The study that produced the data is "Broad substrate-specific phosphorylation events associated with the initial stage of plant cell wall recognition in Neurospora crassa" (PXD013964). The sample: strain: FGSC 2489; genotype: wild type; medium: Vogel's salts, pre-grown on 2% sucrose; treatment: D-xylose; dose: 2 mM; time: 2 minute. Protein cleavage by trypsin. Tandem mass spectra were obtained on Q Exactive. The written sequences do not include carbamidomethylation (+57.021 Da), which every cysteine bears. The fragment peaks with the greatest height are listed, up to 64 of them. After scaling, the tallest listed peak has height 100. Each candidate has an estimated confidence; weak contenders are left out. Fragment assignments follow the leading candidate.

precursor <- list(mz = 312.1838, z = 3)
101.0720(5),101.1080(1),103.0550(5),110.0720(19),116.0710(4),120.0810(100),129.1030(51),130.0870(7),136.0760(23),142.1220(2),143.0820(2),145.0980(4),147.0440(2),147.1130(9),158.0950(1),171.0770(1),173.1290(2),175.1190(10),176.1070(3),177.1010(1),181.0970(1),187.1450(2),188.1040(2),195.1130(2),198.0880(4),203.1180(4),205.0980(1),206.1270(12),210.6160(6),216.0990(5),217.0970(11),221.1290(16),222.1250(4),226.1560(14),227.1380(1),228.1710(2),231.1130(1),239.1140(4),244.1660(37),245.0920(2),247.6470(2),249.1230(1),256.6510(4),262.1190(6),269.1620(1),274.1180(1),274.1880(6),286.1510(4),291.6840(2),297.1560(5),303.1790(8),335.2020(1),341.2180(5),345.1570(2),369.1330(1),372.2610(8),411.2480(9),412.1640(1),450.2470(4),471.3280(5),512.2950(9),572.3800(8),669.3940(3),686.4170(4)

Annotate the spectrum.
147.1130 is y1 +K, 244.1660 is y2 +P, 372.2610 is y3 +K, 471.3280 is y4 +V, 572.3800 is y5 +T, 686.4170 is y6 +N, 249.1230 is b2 +TF, 129.1030 is y1-H2O, 130.0870 is y1-NH3, 226.1560 is y2-H2O, 227.1380 is y2-NH3, 669.3940 is y6-NH3, 335.2020 is y6-NH3++, 231.1130 is b2-H2O, 345.1570 is b3-H2O, 221.1290 is a2, 188.1040 is internal-NT-CO, 198.0880 is internal-NT-H2O, 216.0990 is internal-NT, 228.1710 is internal-VK, 262.1190 is internal-FN, 101.1080 is K immonium, 120.0810 is F immonium

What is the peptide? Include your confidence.
- TFNTVKPK [99%]

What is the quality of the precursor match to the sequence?
+1.3 ppm, based on a calculated m/z of 312.1834.

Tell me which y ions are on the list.
y1, y2, y3, y4, y5 and y6.

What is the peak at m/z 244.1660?
The ion y2 gives the peak at m/z 244.1660; it corresponds to the last 2 residues (PK), charge 1+.

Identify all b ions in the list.
b2.